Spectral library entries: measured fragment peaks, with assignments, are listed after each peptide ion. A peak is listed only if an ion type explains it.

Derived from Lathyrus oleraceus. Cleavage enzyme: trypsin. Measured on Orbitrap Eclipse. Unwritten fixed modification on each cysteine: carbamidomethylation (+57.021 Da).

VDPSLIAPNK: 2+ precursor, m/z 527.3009
84.080 10 K-NH3 immonium
86.096 15 L/I immonium
87.055 4 N immonium
129.101 18 y1-H2O
130.086 5 y1-NH3
147.112 9 y1
157.097 12 PS-CO internal
167.081 7 PS-H2O internal
169.097 16 AP internal
173.127 4 SL-CO internal
185.091 21 PS internal
187.107 19 a2
201.123 4 SL internal
212.102 5 PN internal
213.086 3 DP internal
215.102 17 b2
261.155 5 y2
280.165 15 PSL-H2O internal
282.108 3 DPS-H2O internal
298.176 15 PSL internal
300.120 3 DPS internal
340.198 4 y3-H2O
341.182 5 y3-NH3
358.208 51 y3
420.253 100 y8++
429.245 39 y4
482.297 8 PSLIA internal
494.261 3 b5-H2O
542.330 33 y5
655.413 30 y6
724.435 4 y7-H2O
742.446 50 y7
839.497 40 y8
954.523 5 y9
P(correct): 99%

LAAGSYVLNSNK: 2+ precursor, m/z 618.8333
86.096 37 L/I immonium
129.102 82 y1-H2O
130.086 12 y1-NH3
136.076 20 Y immonium
147.113 21 y1
157.133 88 a2
185.129 81 b2
216.098 9 AGS internal
256.166 11 b3
261.157 8 y2
348.189 20 y3
407.193 7 GSYV internal
445.207 9 y4-NH3
453.738 7 y8-H2O++
462.232 43 y4
558.290 8 y5-NH3
575.315 76 y5
609.829 25 precursor-H2O++
610.323 34 precursor-NH3++
674.384 59 y6
837.446 46 y7
924.476 33 y8
963.486 6 y9-H2O
981.499 76 y9
1034.523 9 y10-H2O
1035.509 7 y10-NH3
1052.535 100 y10
1062.554 9 a11
1090.551 15 b11
1123.572 29 y11
P(correct): 99%

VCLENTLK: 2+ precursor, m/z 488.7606
84.081 9 K-NH3 immonium
86.096 77 L/I immonium
87.055 9 N immonium
129.102 17 y1-H2O
130.086 12 y1-NH3
133.043 7 C(cam) immonium
147.113 20 y1
232.112 16 a2
260.107 31 b2
260.197 8 y2
357.177 7 LEN internal
361.245 9 y3
430.224 9 y7-H2O++
439.227 17 y7++
458.227 9 LENT internal
475.288 19 y4
586.321 8 y5-H2O
604.331 40 y5
717.413 100 y6
877.445 61 y7
P(correct): 99%

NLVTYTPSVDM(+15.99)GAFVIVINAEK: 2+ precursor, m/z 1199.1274
129.102 11 y1-H2O
136.075 26 Y immonium
147.112 11 y1
183.113 12 VT-H2O internal
200.139 100 a2
201.123 19 VT internal
228.134 76 b2
237.123 14 TY-CO internal
265.119 22 TY internal
310.178 11 b3-NH3
327.203 77 b3
347.192 15 y3
366.166 14 TYT internal
399.188 21 PSVD internal
410.240 41 b4-H2O
428.250 30 b4
444.209 13 y4-NH3
461.236 47 y4
573.298 22 b5-H2O
574.317 43 y5
673.389 54 y6
692.363 22 b6
786.472 36 y7
853.444 23 y16++
853.949 37 y16++ 13C
885.542 21 y8
1032.607 23 y9
1160.664 20 y11
1307.703 14 y12
1358.736 12 y13-CH4SO
1359.731 15 y13-CH4SO 13C
1422.723 13 y13
1423.733 21 y13 13C
1641.885 28 y16-CH4SO
1642.883 55 y16-CH4SO 13C
1705.884 24 y16
P(correct): 99%

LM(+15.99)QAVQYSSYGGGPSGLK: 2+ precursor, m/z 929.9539
130.085 5 y1-NH3
147.112 8 y1
172.108 5 QA-CO internal
197.128 12 b2-CH4SO
200.102 9 QA internal
261.126 62 b2
276.100 24 M(+15.99)Q internal
299.171 18 QAV internal
317.218 10 y3
325.186 16 b3-CH4SO
347.138 21 M(+15.99)QA internal
389.185 62 b3
396.224 12 b4-CH4SO
432.226 11 a4
443.194 6 b4-NH3
446.207 16 M(+15.99)QAV internal
460.222 73 b4
495.291 10 b5-CH4SO
501.304 26 y5
542.263 8 b5-NH3
558.325 22 y6
615.346 29 y7
672.368 59 y8
687.348 7 b6
791.388 20 y16-NH3++
835.431 29 y9
922.464 41 y10
923.465 44 y10 13C
1009.496 86 y11
1010.499 100 y11 13C
1172.560 72 y12
1282.597 6 y13-H2O
1283.600 44 y13-NH3
1284.597 64 y13-NH3 13C
1300.618 62 y13
1399.687 33 y14
1470.724 14 y15
1581.747 6 y16-NH3
P(correct): 99%